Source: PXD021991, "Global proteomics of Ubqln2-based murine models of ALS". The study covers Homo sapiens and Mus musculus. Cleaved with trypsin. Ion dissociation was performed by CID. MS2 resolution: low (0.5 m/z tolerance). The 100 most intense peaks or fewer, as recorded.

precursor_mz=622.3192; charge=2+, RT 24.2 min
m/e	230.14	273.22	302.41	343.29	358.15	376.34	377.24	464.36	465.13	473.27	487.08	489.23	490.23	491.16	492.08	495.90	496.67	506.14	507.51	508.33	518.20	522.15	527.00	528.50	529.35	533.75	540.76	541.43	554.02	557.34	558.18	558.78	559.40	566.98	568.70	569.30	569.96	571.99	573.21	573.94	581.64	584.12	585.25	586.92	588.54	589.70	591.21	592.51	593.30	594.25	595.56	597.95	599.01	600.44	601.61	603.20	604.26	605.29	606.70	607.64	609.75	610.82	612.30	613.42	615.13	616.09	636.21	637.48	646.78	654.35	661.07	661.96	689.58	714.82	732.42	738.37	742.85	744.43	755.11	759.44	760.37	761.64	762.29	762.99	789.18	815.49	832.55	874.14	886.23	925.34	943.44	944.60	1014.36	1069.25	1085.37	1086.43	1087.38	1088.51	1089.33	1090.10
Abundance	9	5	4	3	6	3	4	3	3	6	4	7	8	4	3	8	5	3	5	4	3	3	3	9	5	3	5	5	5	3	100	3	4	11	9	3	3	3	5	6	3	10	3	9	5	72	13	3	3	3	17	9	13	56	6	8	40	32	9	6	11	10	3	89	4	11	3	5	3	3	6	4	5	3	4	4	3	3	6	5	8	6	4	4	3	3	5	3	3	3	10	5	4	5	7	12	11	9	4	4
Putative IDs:
- [TMT6plex]-AGMTATYGSR (90%)
Molecular formula: C49[13C]4H87N14[15N]O17S
Monoisotopic mass: 1242.6230 Da
Error: +0.7 ppm
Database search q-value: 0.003
Protein match: Plakophilin-2 (Pkp2, Q9CQ73)
Protein's organism: Mus musculus
Measured neutral mass: 1242.624 Da
Residues the ladder does not order: A5-T6, Y7-R10
Assignments: {"273.22": "a1", "358.15": "b2", "489.23": "b3", "613.42": "p-H2O 2+", "654.35": "y6", "738.37": "y7-NH3", "744.43": "b6-H2O", "762.29": "b6", "943.44": "y9", "944.60": "y9 iso1"}